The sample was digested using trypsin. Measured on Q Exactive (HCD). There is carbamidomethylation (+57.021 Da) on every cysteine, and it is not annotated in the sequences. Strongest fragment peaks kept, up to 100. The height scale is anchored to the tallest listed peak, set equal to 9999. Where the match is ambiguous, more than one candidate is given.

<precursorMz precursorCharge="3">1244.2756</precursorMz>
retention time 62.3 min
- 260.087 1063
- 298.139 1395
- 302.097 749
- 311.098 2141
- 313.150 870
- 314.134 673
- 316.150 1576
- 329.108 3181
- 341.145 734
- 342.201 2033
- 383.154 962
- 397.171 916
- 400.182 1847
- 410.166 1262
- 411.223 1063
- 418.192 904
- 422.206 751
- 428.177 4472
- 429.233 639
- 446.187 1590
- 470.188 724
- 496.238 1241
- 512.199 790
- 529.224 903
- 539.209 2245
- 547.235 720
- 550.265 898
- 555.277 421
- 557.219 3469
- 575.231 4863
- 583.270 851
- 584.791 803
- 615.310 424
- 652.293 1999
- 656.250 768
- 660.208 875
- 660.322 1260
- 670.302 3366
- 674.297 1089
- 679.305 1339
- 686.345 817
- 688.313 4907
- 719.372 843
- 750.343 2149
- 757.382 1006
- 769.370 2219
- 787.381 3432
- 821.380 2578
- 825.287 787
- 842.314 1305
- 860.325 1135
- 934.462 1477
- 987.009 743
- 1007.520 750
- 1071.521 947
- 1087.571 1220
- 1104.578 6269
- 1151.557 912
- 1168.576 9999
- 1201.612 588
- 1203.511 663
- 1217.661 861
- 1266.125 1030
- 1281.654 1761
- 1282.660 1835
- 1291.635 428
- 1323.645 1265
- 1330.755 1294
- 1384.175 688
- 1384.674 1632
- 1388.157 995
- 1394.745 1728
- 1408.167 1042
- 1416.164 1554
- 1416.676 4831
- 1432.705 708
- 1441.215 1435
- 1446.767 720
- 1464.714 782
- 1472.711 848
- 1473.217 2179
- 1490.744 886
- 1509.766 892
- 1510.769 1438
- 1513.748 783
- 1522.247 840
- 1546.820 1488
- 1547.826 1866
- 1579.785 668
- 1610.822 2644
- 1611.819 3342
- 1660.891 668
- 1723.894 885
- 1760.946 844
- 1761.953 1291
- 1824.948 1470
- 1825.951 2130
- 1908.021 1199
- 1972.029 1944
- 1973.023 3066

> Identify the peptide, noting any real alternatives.
DGSSVEIVIGEDENDTVFTITDLLPHLAAEQM[Oxidation]QK (0.99)

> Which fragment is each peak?
b3 (260.087) | internal SVE-H2O (298.139) | internal GED (302.097) | internal SVE (316.150) | b4-H2O (329.108) | internal VEI (342.201) | internal AAEQ (400.182) | a5 (418.192) | y3 (422.206) | b5-H2O (428.177) | internal SVEI (429.233) | b5 (446.187) | a6 (547.235) | y4 (550.265) | b6-H2O (557.219) | b6 (575.231) | y10(2+) (584.791) | y5-CH4SO (615.310) | a7 (660.322) | b7-H2O (670.302) | y5 (679.305) | y6-CH4SO (686.345) | b7 (688.313) | y6 (750.343) | y7-CH4SO (757.382) | b8-H2O (769.370) | b8 (787.381) | y7 (821.380) | y8 (934.462) | y9-CH4SO (1007.520) | y9 (1071.521) | y10-CH4SO (1104.578) | y10-NH3 (1151.557) | y10 (1168.576) | y11-CH4SO (1217.661) | y11 (1281.654) | y11 iso1 (1282.660) | y25-CH4SO(2+) (1384.175) | y25-CH4SO(2+) iso1 (1384.674) | y12 (1394.745) | y25(2+) (1416.164) | y25(2+) iso1 (1416.676) | y26(2+) (1472.711) | y26(2+) iso1 (1473.217) | y13 (1509.766) | y13 iso1 (1510.769) | y27(2+) (1522.247) | y14-CH4SO (1546.820) | y14-CH4SO iso1 (1547.826) | y14 (1610.822) | y14 iso1 (1611.819) | y15 (1723.894) | y16-CH4SO (1760.946) | y16-CH4SO iso1 (1761.953) | y16 (1824.948) | y16 iso1 (1825.951) | y17-CH4SO (1908.021) | y17 (1972.029) | y17 iso1 (1973.023)

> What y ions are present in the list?
y3, y4, y5, y6, y7, y8, y9, y10, y11, y12, y13, y14, y15, y16, y17, y25, y26 and y27.